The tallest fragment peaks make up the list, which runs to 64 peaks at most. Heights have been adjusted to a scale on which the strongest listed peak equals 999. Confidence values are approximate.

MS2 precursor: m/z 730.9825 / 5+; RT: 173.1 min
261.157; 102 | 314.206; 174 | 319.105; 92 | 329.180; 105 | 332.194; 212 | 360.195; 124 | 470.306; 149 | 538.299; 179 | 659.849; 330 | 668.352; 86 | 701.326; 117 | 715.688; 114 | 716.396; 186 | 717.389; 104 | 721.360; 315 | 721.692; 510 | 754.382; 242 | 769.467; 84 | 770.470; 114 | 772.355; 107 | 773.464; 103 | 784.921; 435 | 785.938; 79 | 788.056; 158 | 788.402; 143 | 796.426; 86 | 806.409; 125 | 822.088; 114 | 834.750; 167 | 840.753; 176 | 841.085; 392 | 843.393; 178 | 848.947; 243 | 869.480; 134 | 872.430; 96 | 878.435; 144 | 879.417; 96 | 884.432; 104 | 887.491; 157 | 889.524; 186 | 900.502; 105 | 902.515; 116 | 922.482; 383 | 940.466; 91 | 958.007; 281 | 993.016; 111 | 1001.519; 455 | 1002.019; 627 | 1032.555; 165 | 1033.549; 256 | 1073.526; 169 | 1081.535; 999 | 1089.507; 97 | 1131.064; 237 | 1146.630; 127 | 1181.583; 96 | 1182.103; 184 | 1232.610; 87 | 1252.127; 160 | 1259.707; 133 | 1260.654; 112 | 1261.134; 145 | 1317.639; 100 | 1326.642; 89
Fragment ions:
mz,ion
806.41,y8
538.30,y10(2+)
659.85,y12(2+)
716.40,y13(2+)
784.92,y14(2+)
848.95,y15(2+)
922.48,y16(2+)
958.01,y17(2+)
1001.52,y18(2+)
1081.54,y19(2+)
721.36,y19(3+)
1131.06,y20(2+)
754.38,y20(3+)
1181.58,y21(2+)
788.06,y21(3+)
840.75,y23(3+)
884.43,y24(3+)
887.49,b10
788.40,y8-H2O
993.02,y18-NH3(2+)
1252.13,y23-NH3(2+)
1317.64,y24-NH3(2+)
869.48,b10-H2O
261.16,int LF
319.11,int C(+57.02)SA
329.18,int GSLA
332.19,int ALF
721.69,y19(3+) M+1
841.09,y23(3+) M+1
1002.02,y18(2+) M+1
ID: GAVGSLALFALMGTTVC(+57.02)SAFQHLGWIRPGLGYGSR
Probability: 90%
Competing matches: nothing close
Chemical formula: C165H256N46O44S2
Calculated monoisotopic mass: 3649.8650 Da
Precursor mass error: +3.0 ppm
Intensity explained: 64%
Backbone bonds with an ion: 15 of 34
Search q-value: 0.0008
From protein: Glutathione S-transferase 3, mitochondrial (Mgst3, Q9CPU4)
Protein positions: 115-149
Protein's organism: Mus musculus
Measured neutral mass: 3649.876 Da
Residues whose order the peaks leave open: G1-A10, G13-T14, G24-W25, I26-R27, P28-R35

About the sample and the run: Taxonomy: Mus musculus. Experimental condition: genotype: wild type. Enzyme used for proteolysis: trypsin. Which instrument and fragmentation? Q Exactive Plus and HCD.